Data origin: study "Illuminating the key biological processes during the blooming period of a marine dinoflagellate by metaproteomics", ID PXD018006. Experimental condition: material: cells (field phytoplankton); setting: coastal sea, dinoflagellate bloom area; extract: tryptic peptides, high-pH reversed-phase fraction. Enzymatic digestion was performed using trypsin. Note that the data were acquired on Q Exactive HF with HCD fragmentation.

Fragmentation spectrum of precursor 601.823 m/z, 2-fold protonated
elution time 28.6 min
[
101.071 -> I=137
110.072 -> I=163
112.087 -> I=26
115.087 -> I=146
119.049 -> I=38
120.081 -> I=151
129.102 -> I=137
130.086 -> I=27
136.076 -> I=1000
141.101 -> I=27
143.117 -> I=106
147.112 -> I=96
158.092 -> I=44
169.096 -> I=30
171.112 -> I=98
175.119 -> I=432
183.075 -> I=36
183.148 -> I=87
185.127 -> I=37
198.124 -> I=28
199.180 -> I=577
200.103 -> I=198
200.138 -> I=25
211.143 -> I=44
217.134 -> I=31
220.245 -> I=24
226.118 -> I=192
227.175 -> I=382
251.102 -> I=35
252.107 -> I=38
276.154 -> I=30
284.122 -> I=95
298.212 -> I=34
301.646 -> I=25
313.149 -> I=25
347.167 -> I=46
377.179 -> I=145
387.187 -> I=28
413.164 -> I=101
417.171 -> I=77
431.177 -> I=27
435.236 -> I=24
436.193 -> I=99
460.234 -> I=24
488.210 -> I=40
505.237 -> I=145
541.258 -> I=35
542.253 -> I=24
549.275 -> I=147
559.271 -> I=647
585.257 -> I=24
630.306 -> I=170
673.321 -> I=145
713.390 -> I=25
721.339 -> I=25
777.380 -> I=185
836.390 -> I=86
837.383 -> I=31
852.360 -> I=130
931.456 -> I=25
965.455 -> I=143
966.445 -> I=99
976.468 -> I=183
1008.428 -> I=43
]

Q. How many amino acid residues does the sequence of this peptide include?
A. A total of 11 residues.

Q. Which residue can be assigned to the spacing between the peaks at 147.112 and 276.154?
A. Gap: 129.042 | Match: glutamate (E) | Residue mass: 129.043

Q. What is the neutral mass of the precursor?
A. Using (m/z − 1.00728) × 2, the mass is 1201.631 Da.

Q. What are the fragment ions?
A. 147.112 is y1 +K; 276.154 is y2 +E; 559.271 is y5 +PGE; 630.306 is y6 +A; 777.380 is y7 +F; 976.468 is y9 +AQ; 227.175 is b2 +LL; 298.212 is b3 +A; 129.102 is y1-H2O; 130.086 is y1-NH3; 387.187 is y3-H2O; 541.258 is y5-H2O; 542.253 is y5-NH3; 199.180 is a2; 226.118 is int APG; 284.122 is int PGE; 347.167 is int AQF; 413.164 is int PGEE; 101.071 is immonium Q; 120.081 is immonium F

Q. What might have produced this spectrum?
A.
  LLAQFAPGEEK (99%)

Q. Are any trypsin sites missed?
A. No site was missed.

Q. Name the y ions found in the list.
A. y1, y2, y5, y6, y7 and y9.

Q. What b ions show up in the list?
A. b2 and b3.